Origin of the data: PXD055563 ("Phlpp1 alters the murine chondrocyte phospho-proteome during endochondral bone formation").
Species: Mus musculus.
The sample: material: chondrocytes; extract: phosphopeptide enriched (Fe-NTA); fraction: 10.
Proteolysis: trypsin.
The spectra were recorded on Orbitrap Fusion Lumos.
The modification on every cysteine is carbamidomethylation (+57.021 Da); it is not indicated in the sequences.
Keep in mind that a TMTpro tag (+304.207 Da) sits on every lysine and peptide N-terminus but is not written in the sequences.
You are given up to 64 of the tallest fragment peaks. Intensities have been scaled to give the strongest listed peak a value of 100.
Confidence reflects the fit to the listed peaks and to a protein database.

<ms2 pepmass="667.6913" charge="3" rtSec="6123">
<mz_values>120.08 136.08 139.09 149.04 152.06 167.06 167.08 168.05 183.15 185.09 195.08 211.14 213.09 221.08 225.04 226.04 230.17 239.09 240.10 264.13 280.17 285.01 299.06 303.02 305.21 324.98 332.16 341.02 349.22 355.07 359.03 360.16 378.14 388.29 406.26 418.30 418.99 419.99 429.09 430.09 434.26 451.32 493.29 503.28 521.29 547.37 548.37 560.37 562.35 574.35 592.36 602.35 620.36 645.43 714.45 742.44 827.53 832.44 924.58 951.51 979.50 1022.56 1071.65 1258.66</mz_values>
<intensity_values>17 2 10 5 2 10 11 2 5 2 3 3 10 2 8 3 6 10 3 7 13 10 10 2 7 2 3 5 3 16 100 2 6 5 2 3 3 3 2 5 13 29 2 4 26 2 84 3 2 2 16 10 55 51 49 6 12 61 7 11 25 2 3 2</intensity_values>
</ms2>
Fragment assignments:
* 451.32 = y1+ +K
* 548.37 = y2+ +P
* 645.43 = y3+ +P
* 1022.56 = y6+ +PLS(ph)
* 434.26 = b1+ +E
* 521.29 = b2+ +S
* 620.36 = b3+ +V
* 832.44 = b5+ +PD
* 979.50 = b6+ +F
* 714.45 = y4-H3PO4+
* 827.53 = y5-H3PO4+
* 924.58 = y6-H3PO4+
* 1071.65 = y7-H3PO4+
* 503.28 = b2-H2O+
* 602.35 = b3-H2O+
* 1258.66 = b9-H3PO4+
* 406.26 = a1+
* 493.29 = a2+
* 592.36 = a3+
* 951.51 = a6+
* 183.15 = PL-CO internal
* 185.09 = PD-CO internal
* 211.14 = PL internal
* 213.09 = PD internal
* 360.16 = PDF internal
* 378.14 = PLS(ph) internal
* 120.08 = F immonium
* 305.21 = tag ion
Call: ESVPDFPLS(ph)PPK
P(correct): 0.99
Could also be: -
Chemical formula: C77[13C]14H144N15[15N]4O28P; Monoisotopic mass: 2000.0517 Da; Precursor mass error: +0.2 ppm; Matched intensity: 65%; From protein: Stathmin (Stmn1, P54227); Residues: 30-41; Neutral mass: 2000.052 Da; Order not fixed by the main ion series: P4-D5, P7-S9